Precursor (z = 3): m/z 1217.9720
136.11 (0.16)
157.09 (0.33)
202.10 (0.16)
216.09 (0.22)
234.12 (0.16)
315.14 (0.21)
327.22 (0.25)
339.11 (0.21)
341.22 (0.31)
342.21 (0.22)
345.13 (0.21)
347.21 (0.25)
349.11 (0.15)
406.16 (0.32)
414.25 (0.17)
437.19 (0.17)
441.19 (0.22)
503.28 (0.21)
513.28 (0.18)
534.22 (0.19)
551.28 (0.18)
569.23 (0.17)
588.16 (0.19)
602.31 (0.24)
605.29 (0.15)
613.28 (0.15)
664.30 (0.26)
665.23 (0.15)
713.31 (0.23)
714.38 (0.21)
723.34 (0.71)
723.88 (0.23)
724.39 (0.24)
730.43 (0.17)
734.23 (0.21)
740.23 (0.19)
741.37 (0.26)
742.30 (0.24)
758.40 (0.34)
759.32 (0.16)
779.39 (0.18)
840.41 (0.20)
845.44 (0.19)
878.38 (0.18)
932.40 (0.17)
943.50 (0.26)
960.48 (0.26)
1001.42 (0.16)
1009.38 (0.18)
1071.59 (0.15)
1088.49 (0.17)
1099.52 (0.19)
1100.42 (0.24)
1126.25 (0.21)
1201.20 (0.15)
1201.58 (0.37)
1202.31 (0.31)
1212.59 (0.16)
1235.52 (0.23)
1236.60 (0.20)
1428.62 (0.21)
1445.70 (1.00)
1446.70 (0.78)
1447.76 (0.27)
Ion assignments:
  136.11 immonium Y
  216.09 y2-H2O
  234.12 y2
  347.21 y3
  414.25 b4
  503.28 y5
  602.31 y6
  613.28 b6-NH3
  723.34 y13++
  730.43 y7
  740.23 b7-H2O
  741.37 b7-NH3
  758.40 b7
  759.32 b7 13C
  840.41 b8-NH3
  845.44 y8
  960.48 y9
  1088.49 y10
  1201.58 b11-H2O
  1235.52 y11
  1236.60 y11 13C
  1445.70 y13
  1446.70 y13 13C
Peptide call: VSLNSEQVSQFQNYQIDLIPIFKDDQVGVLSK (90%)
PTMs: none; Molecular formula: C164H259N41O53; Intensity explained: 44%; Bond coverage: 12 of 31; From protein: Methyltransferase type 11 (Tery_1479, Q115Q6); Species: Trichodesmium erythraeum

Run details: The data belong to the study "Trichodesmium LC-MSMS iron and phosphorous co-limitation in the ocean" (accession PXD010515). Sample origin: Trichodesmium erythraeum IMS101. Experimental condition: strain: IMS101. Proteins were digested with trypsin. The measurements were made on Orbitrap Fusion. Fragment tolerance: 0.5 m/z.